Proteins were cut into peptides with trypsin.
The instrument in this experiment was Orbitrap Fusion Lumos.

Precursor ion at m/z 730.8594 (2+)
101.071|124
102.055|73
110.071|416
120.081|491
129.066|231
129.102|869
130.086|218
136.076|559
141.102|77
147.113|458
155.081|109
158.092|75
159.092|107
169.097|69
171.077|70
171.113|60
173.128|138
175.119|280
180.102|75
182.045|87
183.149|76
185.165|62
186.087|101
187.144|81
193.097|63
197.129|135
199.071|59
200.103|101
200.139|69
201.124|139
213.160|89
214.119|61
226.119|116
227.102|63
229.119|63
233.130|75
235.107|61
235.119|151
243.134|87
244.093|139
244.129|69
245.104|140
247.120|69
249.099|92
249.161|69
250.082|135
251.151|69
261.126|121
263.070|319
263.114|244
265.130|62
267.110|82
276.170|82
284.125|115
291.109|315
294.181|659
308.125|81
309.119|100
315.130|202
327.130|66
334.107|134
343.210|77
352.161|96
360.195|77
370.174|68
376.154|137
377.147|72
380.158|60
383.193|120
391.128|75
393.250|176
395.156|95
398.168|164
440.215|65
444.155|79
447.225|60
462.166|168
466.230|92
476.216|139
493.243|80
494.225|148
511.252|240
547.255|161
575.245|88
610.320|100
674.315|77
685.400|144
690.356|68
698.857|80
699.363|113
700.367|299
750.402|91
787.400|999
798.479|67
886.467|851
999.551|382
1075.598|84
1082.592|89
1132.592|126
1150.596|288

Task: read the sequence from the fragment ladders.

The precursor ion at m/z 730.8594 carries charge 2+, so its neutral mass is 1459.704 Da.

We read the y series from the C-terminus, starting from water plus a proton (19.018):
y1 147.113: +128.095 = K
y2 294.181: +147.068 = F
y3 393.250: +99.069 = V
y? 700.367: +307.117 = possibly C(+57.02) + F
y? 787.400: +87.033 = S
y? 886.467: +99.067 = V
y? 999.551: +113.084 = L/I
Remainder from the last y ion to MH+: 461.16 = a stretch of undetermined residues

Beginning at a proton (1.007), read the b ions from the N-terminus:
b? 129.066: +128.059 = possibly Q, or A + G
b? 200.103: +71.037 = A
b? 315.130: +115.027 = D
b? 462.166: +147.036 = M(+15.99)
b? 575.245: +113.079 = L/I
b? 674.315: +99.070 = V

Result: [gap 128.059]ADM(ox)LVS[gap 307.117]VFK, incomplete where a mass is shown. L = Leu or Ile.

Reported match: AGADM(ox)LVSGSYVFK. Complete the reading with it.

Gap 128.059 -> AG (128.059)
Gap 307.117 -> GSY (307.117)
Total: 1459.702 Da calculated, 1459.704 Da from the precursor.

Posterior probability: 0.99
Peak annotations: 787.400 -> y7, 129.102 -> y1-H2O, 886.467 -> y8, 294.181 -> y2, 136.076 -> imm. Y, 120.081 -> imm. F, 147.113 -> y1, 999.551 -> y9, 700.367 -> y6, 511.252 -> b6-CH4SO, 129.066 -> b2, 130.086 -> y1-NH3, 315.130 -> b4, 393.250 -> y3, 462.166 -> b5, 398.168 -> b5-CH4SO, 547.255 -> a6, 244.093 -> GAD internal, 376.154 -> DM(ox)L internal, 334.107 -> ADM(ox) internal, 101.071 -> a2, 226.119 -> VSG-H2O internal, 699.363 -> parent-CH4SO^2 13C, 200.103 -> b3, 610.320 -> b7-CH4SO, 395.156 -> SGSY internal, 1082.592 -> y10-CH4SO, 575.245 -> b6, 276.170 -> y2-H2O, 308.125 -> GSY internal, 698.857 -> parent-CH4SO^2, 444.155 -> b5-H2O, 674.315 -> b7, 360.195 -> M(ox)LV internal, 391.128 -> GADM(ox) internal, 244.129 -> VSG internal, 447.225 -> M(ox)LVS internal